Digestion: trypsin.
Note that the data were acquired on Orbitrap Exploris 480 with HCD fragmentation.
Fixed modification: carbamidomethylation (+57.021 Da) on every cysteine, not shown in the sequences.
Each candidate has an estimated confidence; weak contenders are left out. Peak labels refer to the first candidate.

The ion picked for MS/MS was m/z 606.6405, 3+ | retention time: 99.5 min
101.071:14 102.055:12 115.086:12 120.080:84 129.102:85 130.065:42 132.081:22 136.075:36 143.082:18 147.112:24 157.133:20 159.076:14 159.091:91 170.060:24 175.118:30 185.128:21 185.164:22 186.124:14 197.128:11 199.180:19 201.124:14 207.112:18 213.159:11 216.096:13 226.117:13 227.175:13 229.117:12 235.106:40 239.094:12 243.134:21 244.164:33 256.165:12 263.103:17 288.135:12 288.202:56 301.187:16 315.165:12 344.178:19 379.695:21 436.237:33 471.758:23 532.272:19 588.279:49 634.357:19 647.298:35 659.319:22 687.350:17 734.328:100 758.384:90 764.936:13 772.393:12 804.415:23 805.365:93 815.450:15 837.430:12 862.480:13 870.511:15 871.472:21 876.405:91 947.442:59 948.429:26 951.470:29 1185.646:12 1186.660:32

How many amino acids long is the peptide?
17 residues long.

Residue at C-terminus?
It is arginine (R).

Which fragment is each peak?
[(175.118, "y1 +R"), (288.202, "y2 +I"), (532.272, "y4 +ED"), (647.298, "y5 +D"), (734.328, "y6 +S"), (805.365, "y7 +A"), (876.405, "y8 +A"), (947.442, "y9 +A"), (588.279, "b5"), (687.350, "b6 +V"), (758.384, "b7 +A"), (871.472, "b8 +L"), (256.165, "internal ALA"), (101.071, "imm(Q)"), (102.055, "imm(E)")]

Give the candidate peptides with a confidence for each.
VCSQLVALAAASDEDIR
Assignment confidence: almost certain, 99%
Could also be: none in contention

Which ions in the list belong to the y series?
y1, y2, y4, y5, y6, y7, y8 and y9.

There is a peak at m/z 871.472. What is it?
At m/z 871.472 the ion is b8, which denotes the first 8 residues (VCSQLVAL), charge 1+.

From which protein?
ATP-dependent Clp protease proteolytic subunit 3 (clpP3, Q1MDH4, Rhizobium johnstonii), residues 43 to 59; the same sequence is also encoded elsewhere (other genes: 1).